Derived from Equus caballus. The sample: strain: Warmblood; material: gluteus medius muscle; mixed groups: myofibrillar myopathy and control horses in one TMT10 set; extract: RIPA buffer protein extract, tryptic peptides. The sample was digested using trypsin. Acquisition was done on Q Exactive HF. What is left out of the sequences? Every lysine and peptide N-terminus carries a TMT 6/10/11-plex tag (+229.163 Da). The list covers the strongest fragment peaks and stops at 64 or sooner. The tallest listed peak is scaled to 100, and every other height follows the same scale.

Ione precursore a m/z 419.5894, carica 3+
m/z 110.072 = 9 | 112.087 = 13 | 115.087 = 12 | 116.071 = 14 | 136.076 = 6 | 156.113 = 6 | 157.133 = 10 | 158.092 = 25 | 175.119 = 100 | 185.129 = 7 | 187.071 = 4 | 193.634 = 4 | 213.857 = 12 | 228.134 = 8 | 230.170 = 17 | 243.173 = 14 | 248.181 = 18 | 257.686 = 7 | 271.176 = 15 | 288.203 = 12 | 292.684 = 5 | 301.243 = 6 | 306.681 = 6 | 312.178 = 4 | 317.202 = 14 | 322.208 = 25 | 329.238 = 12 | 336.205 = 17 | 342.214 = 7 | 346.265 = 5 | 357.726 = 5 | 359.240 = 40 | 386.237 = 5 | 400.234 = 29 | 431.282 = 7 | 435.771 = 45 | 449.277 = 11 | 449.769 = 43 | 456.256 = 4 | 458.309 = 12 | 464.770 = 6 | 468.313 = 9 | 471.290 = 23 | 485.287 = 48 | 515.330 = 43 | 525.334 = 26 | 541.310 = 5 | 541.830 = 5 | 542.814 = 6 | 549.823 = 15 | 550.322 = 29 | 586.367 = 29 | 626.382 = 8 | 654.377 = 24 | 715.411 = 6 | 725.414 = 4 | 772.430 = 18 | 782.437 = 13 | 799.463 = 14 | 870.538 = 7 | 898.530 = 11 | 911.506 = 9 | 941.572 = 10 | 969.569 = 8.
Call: VRGEAGVALR
Confidence: 0.99
Competing matches: -
Mods: only the fixed ones; Chemical formula: C51[13C]4H98N17[15N]O15; Cleavages seen: 9 of 9; Protein: Tripartite motif-containing protein 72 (TRIM72, A0A9L0RXQ7)
Peak assignments: Imm-R-17 112.087; int. AL-28 157.133; y1-17 158.092; y1 175.119; int. AL 185.129; int. GE 187.071; int. AGV 228.134; cleaved tag 230.170; b2^2 243.173; y2-17 271.176; y2 288.203; a1 301.243; b1 329.238; b4^2 336.205; y3-17 342.214; y3 359.240; b6^2 400.234; b7^2 449.769; y9-17^2 456.256; y4 458.309; y9^2 464.770; b2-17 468.313; b8^2 485.287; y5 515.330; b3-17 525.334; b9^2 541.830; y6 586.367; b4-17 654.377; y7 715.411; b5-17 725.414; y8 772.430; b6-17 782.437; b6 799.463; a7 870.538; b7 898.530; y9-17 911.506; a8 941.572; b8 969.569